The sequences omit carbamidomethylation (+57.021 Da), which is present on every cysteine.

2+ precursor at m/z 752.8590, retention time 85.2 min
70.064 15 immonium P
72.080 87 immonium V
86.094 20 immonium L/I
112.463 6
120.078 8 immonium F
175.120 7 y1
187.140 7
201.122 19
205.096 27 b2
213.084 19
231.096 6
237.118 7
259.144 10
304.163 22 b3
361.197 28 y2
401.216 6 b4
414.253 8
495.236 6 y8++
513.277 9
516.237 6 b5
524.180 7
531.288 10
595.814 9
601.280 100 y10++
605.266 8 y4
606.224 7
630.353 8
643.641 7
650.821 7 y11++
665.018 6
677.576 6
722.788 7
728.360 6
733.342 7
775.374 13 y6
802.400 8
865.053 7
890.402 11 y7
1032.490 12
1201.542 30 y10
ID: FGVPDVDGLEDWR (confident)
Monoisotopic mass: 1503.6994 Da | Precursor error: +2.7 ppm | Explained intensity: 67% | Bonds covered: 9 of 12 | From protein: Arylsulfatase (aslA, I3R4Y1) | Species: Haloferax mediterranei | Precursor neutral mass: 1503.703 Da

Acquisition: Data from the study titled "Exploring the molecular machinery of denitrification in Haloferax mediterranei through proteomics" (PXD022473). The sample was obtained from Haloferax mediterranei ATCC 33500. The sample: strain: R-4 (ATCC 33500); material: membrane fraction (detergent micelles); genotype: wild type; treatment: anaerobic with 50 mM nitrate (denitrifying); time: 6 days anaerobic incubation; medium: 20% salt water with 0.5% yeast extract; extract: Triton X-100 solubilised membrane proteins; method: reversed-phase peptide LC, positive ESI QTOF, Auto MS/MS. The digest was prepared with trypsin. Fragmentation mode: CID.